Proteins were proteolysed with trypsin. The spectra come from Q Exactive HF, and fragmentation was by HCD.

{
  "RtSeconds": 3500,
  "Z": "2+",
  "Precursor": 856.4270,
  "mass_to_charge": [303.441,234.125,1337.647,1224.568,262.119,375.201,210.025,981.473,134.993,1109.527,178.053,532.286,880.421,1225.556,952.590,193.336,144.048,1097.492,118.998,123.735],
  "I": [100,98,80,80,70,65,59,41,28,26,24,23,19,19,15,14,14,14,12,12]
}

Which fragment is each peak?
a2	234.125
y12	1337.647
y11	1224.568
b2	262.119
b3	375.201
y9	981.473
y10	1109.527
y5	532.286
y8	880.421

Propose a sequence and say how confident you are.
NFILDQTNAYASAQR
ID confidence: high, 99%